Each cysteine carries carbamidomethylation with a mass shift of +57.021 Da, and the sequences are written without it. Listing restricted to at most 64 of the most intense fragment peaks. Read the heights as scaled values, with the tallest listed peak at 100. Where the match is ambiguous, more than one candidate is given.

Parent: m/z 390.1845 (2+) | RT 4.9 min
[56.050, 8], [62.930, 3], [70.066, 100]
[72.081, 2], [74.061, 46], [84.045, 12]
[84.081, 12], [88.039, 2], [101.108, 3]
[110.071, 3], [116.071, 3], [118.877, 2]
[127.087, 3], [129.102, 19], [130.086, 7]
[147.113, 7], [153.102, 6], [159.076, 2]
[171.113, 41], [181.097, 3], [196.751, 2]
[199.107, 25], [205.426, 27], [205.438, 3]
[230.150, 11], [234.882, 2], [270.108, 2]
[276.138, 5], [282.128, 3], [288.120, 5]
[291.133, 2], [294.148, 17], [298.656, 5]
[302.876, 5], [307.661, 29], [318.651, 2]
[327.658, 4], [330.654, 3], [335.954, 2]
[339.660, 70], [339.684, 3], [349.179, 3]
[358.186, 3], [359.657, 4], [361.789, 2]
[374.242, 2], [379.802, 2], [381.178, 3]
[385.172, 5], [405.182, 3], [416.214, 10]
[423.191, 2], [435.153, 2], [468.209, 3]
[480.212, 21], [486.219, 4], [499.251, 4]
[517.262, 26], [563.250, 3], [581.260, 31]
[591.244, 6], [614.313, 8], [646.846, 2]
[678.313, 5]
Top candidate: TPTGEM(ox)K
Posterior probability: 0.99
Runners-up: none
PTMs: oxidation on M6
Formula: C31H54N8O13S
Explained intensity: 83%
Taxon: Mus musculus
Measured neutral mass: 778.354 Da
Order not fixed by the main ion series: none
Peak labels: Imm-P at 70.066, y6²⁺ at 339.660, a1 at 74.061, a2 at 171.113, y5 at 581.260, y6-CH4SO²⁺ at 307.661, y5-CH4SO at 517.262, b2 at 199.107, y4 at 480.212, y1-H2O at 129.102, y2 at 294.148, Imm-K-NH3 at 84.081, Imm-E-H2O at 84.045, y2-CH4SO at 230.150, y4-CH4SO at 416.214, y6-CH4SO at 614.313, y1 at 147.113, y1-NH3 at 130.086, y6 at 678.313, internal-PTGE at 385.172, internal-TGE at 288.120, y2-H2O at 276.138, b5 at 486.219, prec-CH4SO²⁺ at 358.186, y5-H2O at 563.250, b2-H2O at 181.097, prec-H2O²⁺ at 381.178, y6-H2O²⁺ at 330.654, b5-H2O at 468.209, Imm-K at 101.108, y3-H2O at 405.182, y5-H2O²⁺ at 282.128, internal-TGEM(ox) at 435.153, y5²⁺ at 291.133, y3 at 423.191, internal-TG at 159.076, internal-TGE-H2O at 270.108

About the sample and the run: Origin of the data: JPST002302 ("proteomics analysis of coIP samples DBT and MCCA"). The biological material was derived from Mus musculus. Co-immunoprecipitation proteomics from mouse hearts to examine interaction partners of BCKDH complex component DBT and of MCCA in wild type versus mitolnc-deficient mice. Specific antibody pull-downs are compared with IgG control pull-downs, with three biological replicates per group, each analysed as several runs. Sample conditions: treatment: IgG control pull-down. Cleavage enzyme: trypsin. The measurements used Q Exactive as the mass spectrometer and HCD for fragmentation.